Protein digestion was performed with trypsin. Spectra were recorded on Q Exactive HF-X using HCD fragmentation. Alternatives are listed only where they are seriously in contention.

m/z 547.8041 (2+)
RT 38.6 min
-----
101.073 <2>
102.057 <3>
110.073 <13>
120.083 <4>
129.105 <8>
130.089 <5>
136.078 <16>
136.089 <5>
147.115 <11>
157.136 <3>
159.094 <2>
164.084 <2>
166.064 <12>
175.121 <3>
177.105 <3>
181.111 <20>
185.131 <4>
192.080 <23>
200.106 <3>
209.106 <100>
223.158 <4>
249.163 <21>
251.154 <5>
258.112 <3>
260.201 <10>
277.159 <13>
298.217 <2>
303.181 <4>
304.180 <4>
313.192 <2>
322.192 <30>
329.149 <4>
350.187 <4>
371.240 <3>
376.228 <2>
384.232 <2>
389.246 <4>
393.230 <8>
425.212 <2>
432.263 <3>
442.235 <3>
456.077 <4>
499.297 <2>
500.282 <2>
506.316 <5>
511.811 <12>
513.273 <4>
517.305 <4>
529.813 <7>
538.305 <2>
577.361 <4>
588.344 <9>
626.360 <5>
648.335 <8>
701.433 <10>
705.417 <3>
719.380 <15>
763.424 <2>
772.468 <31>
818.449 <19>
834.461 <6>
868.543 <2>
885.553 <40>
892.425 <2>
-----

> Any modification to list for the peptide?
No, none.

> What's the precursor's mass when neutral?
The neutral mass is 1093.594 Da, from (m/z − 1.00728) × 2.

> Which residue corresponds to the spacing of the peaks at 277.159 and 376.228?
Peak-to-peak difference 99.069; matches valine (V), residue mass 99.068.

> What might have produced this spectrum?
{"YLVATDVASR": "99%"}

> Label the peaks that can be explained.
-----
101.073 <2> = unassigned
102.057 <3> = unassigned
110.073 <13> = unassigned
120.083 <4> = unassigned
129.105 <8> = unassigned
130.089 <5> = unassigned
136.078 <16> = imm(Y)
136.089 <5> = unassigned
147.115 <11> = unassigned
157.136 <3> = unassigned
159.094 <2> = unassigned
164.084 <2> = unassigned
166.064 <12> = unassigned
175.121 <3> = y1
177.105 <3> = unassigned
181.111 <20> = unassigned
185.131 <4> = unassigned
192.080 <23> = unassigned
200.106 <3> = unassigned
209.106 <100> = unassigned
223.158 <4> = unassigned
249.163 <21> = a2
251.154 <5> = unassigned
258.112 <3> = unassigned
260.201 <10> = unassigned
277.159 <13> = b2
298.217 <2> = unassigned
303.181 <4> = unassigned
304.180 <4> = unassigned
313.192 <2> = unassigned
322.192 <30> = unassigned
329.149 <4> = unassigned
350.187 <4> = unassigned
371.240 <3> = unassigned
376.228 <2> = b3
384.232 <2> = unassigned
389.246 <4> = unassigned
393.230 <8> = unassigned
425.212 <2> = unassigned
432.263 <3> = y4
442.235 <3> = unassigned
456.077 <4> = unassigned
499.297 <2> = unassigned
500.282 <2> = unassigned
506.316 <5> = unassigned
511.811 <12> = unassigned
513.273 <4> = unassigned
517.305 <4> = unassigned
529.813 <7> = unassigned
538.305 <2> = unassigned
577.361 <4> = unassigned
588.344 <9> = unassigned
626.360 <5> = unassigned
648.335 <8> = y6
701.433 <10> = unassigned
705.417 <3> = unassigned
719.380 <15> = y7
763.424 <2> = unassigned
772.468 <31> = unassigned
818.449 <19> = y8
834.461 <6> = unassigned
868.543 <2> = unassigned
885.553 <40> = unassigned
892.425 <2> = unassigned
-----
Another precursor seems to contribute: AHLALAQELK (2+), giving 147.12: y1; 209.11: b2; 260.20: y2; 322.19: b3; 389.25: y3; 393.23: b4; 506.32: b5; 517.31: y4; 588.34: y5; 701.43: y6; 705.42: b7; 772.47: y7; 834.46: b8; 885.55: y8